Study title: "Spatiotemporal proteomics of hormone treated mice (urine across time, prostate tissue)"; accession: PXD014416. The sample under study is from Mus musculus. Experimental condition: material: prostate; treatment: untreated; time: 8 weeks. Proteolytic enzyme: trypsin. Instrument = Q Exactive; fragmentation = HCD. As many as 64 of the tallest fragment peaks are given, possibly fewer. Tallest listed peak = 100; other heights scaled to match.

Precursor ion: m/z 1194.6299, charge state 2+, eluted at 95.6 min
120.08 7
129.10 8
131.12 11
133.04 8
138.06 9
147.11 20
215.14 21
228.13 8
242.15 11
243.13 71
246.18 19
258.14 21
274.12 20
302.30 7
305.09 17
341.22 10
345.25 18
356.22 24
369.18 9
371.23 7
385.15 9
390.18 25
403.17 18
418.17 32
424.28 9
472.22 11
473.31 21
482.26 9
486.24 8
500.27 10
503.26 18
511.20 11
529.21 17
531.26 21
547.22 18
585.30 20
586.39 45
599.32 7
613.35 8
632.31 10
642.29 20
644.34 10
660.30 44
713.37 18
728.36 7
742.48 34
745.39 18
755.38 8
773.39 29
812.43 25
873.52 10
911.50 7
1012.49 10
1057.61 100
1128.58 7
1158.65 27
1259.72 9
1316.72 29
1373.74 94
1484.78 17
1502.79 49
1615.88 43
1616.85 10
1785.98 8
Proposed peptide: IELC[Carbamidomethyl]SGLLEGGTTPSMGVLQVVK
Est. probability: 99%
Modified residues: carbamidomethylation on C4; Explained intensity: 76%; Bonds covered: 17 of 22; Source protein: Copper homeostasis protein cutC homolog (Cutc, Q9D8X1); Protein positions: 48-70; Neutral mass: 2387.245 Da
Annotation:
120.08 7 unknown
129.10 8 y1-H2O
131.12 11 unknown
133.04 8 immonium C(cam)
138.06 9 unknown
147.11 20 y1
215.14 21 a2
228.13 8 unknown
242.15 11 internal LQ
243.13 71 b2
246.18 19 y2
258.14 21 internal SGL
274.12 20 internal LC[Carbamidomethyl]
302.30 7 unknown
305.09 17 internal C[Carbamidomethyl]SG
341.22 10 internal VLQ
345.25 18 y3
356.22 24 b3
369.18 9 unknown
371.23 7 internal SGLL
385.15 9 internal ELC[Carbamidomethyl]-H2O
390.18 25 unknown
403.17 18 internal ELC[Carbamidomethyl]
418.17 32 internal LC[Carbamidomethyl]SG
424.28 9 unknown
472.22 11 internal PSMGV
473.31 21 y4
482.26 9 unknown
486.24 8 unknown
500.27 10 unknown
503.26 18 unknown
511.20 11 unknown
529.21 17 unknown
531.26 21 unknown
547.22 18 unknown
585.30 20 internal PSMGVL
586.39 45 y5
599.32 7 unknown
613.35 8 unknown
632.31 10 a6
642.29 20 b6-H2O
644.34 10 unknown
660.30 44 b6
713.37 18 unknown
728.36 7 unknown
742.48 34 y7
745.39 18 a7
755.38 8 b7-H2O
773.39 29 b7
812.43 25 unknown
873.52 10 y8
911.50 7 unknown
1012.49 10 unknown
1057.61 100 y10
1128.58 7 unknown
1158.65 27 y11
1259.72 9 unknown
1316.72 29 y13
1373.74 94 y14
1484.78 17 y15-H2O
1502.79 49 y15
1615.88 43 y16
1616.85 10 unknown
1785.98 8 y18